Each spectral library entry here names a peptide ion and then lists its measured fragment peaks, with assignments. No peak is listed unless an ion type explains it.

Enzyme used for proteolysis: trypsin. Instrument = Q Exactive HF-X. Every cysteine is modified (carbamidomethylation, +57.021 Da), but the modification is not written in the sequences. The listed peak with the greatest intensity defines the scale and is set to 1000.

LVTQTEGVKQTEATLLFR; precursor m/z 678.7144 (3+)
- [101.071, 115] (Imm-Q)
- [102.055, 91] (Imm-E)
- [120.081, 256] (Imm-F)
- [175.119, 233] (y1)
- [185.165, 1000] (a2)
- [201.123, 73] (internal-VT)
- [213.159, 353] (b2)
- [230.113, 284] (internal-TQ)
- [288.119, 87] (internal-TEG)
- [322.187, 89] (y2)
- [435.270, 131] (y3)
- [548.355, 99] (y4)
- [603.844, 117] (y10++)
- [649.402, 144] (y5)
- [681.893, 85] (y12++)
- [720.440, 264] (y6)
- [796.935, 261] (y14++)
- [849.481, 190] (y7)
- [852.457, 120] (y15-NH3++)
- [902.479, 99] (y16-H2O++)
- [911.488, 547] (y16++)
- [950.529, 387] (y8)
- [961.023, 81] (y17++)
- [1061.566, 88] (y9-NH3)
- [1078.588, 367] (y9)
- [1206.684, 261] (y10)
- [1362.773, 119] (y12)
Est. probability: 99%

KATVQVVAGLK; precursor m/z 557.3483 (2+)
- [101.071, 125] (Imm-Q)
- [129.102, 1000] (y1-H2O)
- [130.086, 297] (y1-NH3)
- [147.112, 455] (y1)
- [183.112, 115] (b2-NH3)
- [200.139, 240] (b2)
- [228.133, 64] (internal-VAG)
- [317.217, 90] (y3)
- [388.254, 131] (y4)
- [487.322, 104] (y5)
- [548.346, 88] (parent-H2O++)
- [548.840, 75] (parent-NH3++)
- [586.390, 88] (y6)
- [714.449, 156] (y7)
- [813.516, 108] (y8)
- [854.506, 73] (b9)
- [914.564, 290] (y9)
- [985.600, 267] (y10)
Est. probability: 90%

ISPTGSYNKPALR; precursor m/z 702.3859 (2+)
- [136.076, 96] (Imm-Y)
- [171.113, 62] (internal-PT-CO)
- [173.128, 83] (a2)
- [175.119, 152] (y1)
- [199.108, 72] (internal-PT)
- [201.123, 63] (b2)
- [343.161, 33] (internal-SPTG)
- [456.293, 189] (y4)
- [503.277, 102] (y9++)
- [544.797, 40] (y10-H2O++)
- [553.801, 131] (y10++)
- [558.793, 77] (b11++)
- [584.387, 52] (y5)
- [593.322, 83] (y11-H2O++)
- [602.327, 1000] (y11++)
- [636.839, 47] (y12-H2O++)
- [645.844, 384] (y12++)
- [698.431, 100] (y6)
- [861.495, 90] (y7)
- [948.526, 85] (y8)
- [1005.547, 219] (y9)
- [1106.595, 142] (y10)
- [1203.647, 178] (y11)
Est. probability: 99%

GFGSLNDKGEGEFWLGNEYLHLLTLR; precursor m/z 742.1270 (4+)
- [102.055, 105] (Imm-E)
- [110.072, 162] (Imm-H)
- [120.081, 1000] (Imm-F)
- [136.076, 256] (Imm-Y)
- [143.118, 52] (internal-LG-CO)
- [159.092, 470] (Imm-W)
- [171.113, 75] (internal-LG)
- [173.129, 60] (internal-SL-CO)
- [175.119, 123] (y1)
- [177.102, 504] (a2)
- [187.071, 52] (internal-GE)
- [201.124, 66] (internal-SL)
- [205.097, 169] (b2)
- [301.114, 75] (internal-GNE)
- [376.743, 86] (y6++)
- [389.250, 101] (y3)
- [502.335, 133] (y4)
- [615.419, 184] (y5)
- [664.870, 353] (y11++)
- [721.412, 237] (y12++)
- [752.478, 375] (y6)
- [814.444, 69] (y13++)
- [865.562, 176] (y7)
- [1028.625, 136] (y8)
- [1157.666, 56] (y9)
- [1191.525, 84] (b12)
- [1328.732, 196] (y11)
- [1338.597, 70] (b13)
- [1441.811, 65] (y12)
Est. probability: 99%